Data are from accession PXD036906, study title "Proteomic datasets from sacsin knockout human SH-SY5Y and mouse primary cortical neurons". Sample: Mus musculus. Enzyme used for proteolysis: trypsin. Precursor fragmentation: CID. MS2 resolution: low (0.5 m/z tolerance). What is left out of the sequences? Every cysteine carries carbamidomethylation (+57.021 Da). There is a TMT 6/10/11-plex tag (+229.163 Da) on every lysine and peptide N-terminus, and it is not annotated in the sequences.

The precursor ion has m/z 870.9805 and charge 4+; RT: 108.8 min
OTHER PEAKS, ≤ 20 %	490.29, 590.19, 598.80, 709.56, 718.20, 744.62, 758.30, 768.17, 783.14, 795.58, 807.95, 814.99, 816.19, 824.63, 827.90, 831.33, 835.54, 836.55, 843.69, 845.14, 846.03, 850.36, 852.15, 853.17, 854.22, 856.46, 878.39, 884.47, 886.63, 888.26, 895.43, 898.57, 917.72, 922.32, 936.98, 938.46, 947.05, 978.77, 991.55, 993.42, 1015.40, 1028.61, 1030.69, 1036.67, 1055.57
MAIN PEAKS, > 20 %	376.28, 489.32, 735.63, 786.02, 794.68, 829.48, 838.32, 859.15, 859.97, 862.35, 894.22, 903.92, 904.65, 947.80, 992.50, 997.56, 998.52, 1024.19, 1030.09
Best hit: ASGSLQQLSLDSATFASPQDFGLVLQTLK (0.90)
Molecular formula: C150[13C]8H256N36[15N]2O49 | Calculated mass: 3479.8917 Da | Mass error: +0.3 ppm | Share of listed intensity explained: 24% | From protein: Leucine-rich repeat-containing protein 41 (Lrrc41, Q8K1C9) | Location: 607-635 | Protein's organism: Mus musculus
Annotated peaks: 376.28 y1, 489.32 y2, 590.19 y3, 786.02 b14-H2O²⁺, 794.68 y12²⁺ or b14²⁺, 831.33 y5, 884.47 b7-NH3, 903.92 b16²⁺, 947.05 y15²⁺, 947.80 b17²⁺, 997.56 y16²⁺ or b8-NH3